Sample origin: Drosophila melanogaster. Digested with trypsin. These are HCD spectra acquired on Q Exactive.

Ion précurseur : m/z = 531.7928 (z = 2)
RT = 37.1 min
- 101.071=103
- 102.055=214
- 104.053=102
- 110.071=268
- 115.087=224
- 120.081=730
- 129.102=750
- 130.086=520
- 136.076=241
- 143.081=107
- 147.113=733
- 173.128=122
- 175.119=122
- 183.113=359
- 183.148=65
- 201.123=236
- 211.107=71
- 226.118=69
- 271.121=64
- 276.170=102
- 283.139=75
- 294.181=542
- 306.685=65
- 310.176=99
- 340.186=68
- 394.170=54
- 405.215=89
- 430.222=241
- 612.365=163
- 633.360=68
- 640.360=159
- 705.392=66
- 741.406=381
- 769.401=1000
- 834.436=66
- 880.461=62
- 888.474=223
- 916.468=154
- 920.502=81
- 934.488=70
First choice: AAMRPIEFK [very high, 99%]
PTMs: none
Formula: C48H79N13O12S
Calculated monoisotopic mass: 1061.5692 Da
Precursor mass error: +1.7 ppm
Intensity explained: 75%
Bonds covered: 5 of 8
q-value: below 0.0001
Assignments:
102.055: E immonium
104.053: M immonium
115.087: a2
120.081: F immonium
129.102: y1-H2O
130.086: y1-NH3
143.081: b2
147.113: y1
276.170: y2-H2O
294.181: y2
340.186: int. PIE
405.215: y3-H2O
430.222: b4
612.365: a6
633.360: y5
640.360: b6
741.406: a7
769.401: b7
888.474: a8
916.468: b8
920.502: y7